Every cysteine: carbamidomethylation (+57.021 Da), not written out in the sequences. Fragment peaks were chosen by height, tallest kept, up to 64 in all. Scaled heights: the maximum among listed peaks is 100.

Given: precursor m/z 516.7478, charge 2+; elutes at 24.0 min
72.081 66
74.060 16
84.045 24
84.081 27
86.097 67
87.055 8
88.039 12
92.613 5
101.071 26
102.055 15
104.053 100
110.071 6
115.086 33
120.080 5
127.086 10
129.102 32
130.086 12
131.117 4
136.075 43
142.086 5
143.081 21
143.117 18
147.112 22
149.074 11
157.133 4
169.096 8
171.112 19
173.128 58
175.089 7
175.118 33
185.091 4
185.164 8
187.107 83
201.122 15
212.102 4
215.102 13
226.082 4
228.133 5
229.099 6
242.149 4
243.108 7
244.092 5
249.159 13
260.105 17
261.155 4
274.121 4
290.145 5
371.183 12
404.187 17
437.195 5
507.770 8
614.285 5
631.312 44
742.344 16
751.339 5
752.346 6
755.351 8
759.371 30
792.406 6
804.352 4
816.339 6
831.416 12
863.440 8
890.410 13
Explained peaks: 104.053 Imm-M; 86.097 Imm-L/I; 631.312 y5; 115.086 a2; 175.118 y1; 759.371 y6; 101.071 Imm-Q; 84.045 Imm-Q-NH3; 143.081 b2; 404.187 y3; 742.344 y6-NH3; 890.410 y7; 371.183 y6-H2O++; 88.039 Imm-D; 87.055 Imm-N; 290.145 y2; 437.195 y7-NH3++; 614.285 y5-NH3; 274.121 b3
Matches:
1) AAMQNLNDR (near certain, 99%)
Modifications: none; Chemical formula: C40H69N15O15S; Mass error: -0.8 ppm; Bond coverage: 6 of 8; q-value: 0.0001; Precursor neutral mass: 1031.481 Da

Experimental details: The sample was taken from Sparus aurata. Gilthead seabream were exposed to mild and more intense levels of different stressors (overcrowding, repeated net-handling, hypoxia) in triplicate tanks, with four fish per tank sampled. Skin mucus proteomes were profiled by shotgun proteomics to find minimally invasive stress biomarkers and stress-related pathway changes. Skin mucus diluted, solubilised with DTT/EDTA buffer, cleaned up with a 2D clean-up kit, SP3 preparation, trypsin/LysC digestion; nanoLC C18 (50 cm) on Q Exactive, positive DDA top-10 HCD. Experimental condition: material: skin mucus; treatment: hypoxia. Proteins were proteolysed with trypsin. The instrument in this experiment was Q Exactive.